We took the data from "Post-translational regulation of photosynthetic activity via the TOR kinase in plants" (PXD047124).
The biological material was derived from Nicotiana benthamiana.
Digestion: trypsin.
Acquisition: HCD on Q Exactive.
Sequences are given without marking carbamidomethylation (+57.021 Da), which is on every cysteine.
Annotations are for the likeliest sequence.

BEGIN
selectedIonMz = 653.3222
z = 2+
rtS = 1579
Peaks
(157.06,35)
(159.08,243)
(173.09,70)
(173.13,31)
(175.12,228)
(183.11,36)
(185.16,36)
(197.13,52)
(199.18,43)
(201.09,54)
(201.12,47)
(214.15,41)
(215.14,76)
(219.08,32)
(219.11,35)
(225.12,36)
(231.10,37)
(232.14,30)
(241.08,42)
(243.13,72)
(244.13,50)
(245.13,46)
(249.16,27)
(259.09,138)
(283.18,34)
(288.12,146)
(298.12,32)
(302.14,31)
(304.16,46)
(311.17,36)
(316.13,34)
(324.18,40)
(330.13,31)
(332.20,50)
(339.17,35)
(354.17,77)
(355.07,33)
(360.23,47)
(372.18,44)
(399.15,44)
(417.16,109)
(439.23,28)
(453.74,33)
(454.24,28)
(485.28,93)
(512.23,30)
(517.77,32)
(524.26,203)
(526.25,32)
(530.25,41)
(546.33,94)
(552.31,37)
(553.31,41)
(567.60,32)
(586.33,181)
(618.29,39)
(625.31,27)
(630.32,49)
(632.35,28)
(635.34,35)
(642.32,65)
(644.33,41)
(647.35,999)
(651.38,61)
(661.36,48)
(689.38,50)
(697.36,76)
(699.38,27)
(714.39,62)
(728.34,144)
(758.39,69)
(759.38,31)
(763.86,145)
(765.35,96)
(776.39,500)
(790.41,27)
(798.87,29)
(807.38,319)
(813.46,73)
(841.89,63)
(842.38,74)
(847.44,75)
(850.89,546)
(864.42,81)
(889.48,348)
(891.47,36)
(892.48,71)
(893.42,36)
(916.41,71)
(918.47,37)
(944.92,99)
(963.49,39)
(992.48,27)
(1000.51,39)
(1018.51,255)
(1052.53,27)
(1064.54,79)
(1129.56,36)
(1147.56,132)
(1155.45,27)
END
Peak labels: 175.12 = y1 +R; 304.16 = y2 +E; 647.35 = y5 +PFV; 324.18 = y5(2+); 776.39 = y6 +E; 889.48 = y7 +L; 1018.51 = y8 +E; 1147.56 = y9 +E; 159.08 = b2 +SA; 288.12 = b3 +E; 417.16 = b4 +E; 530.25 = b5 +L; 758.39 = y6-H2O; 1000.51 = y8-H2O; 1129.56 = y9-H2O; 399.15 = b4-H2O; 512.23 = b5-H2O; 330.13 = int(AEE); 354.17 = int(EEL-H2O); 372.18 = int(EEL)
Match: SAEELEPFVER
Est. probability: 99%
Chemical formula: C57H88N14O21
Theoretical neutral mass: 1304.6248 Da
Matched intensity: 40%
Neutral mass: 1304.630 Da
Residues whose order the peaks leave open: S1-A2, P7-V9
Another precursor seems to contribute: QLTVVFAEENR, charge 2, m/z 653.34; its peaks: 618.29 = y5; 765.35 = y6; 864.42 = y7; 963.49 = y8; 1064.54 = y9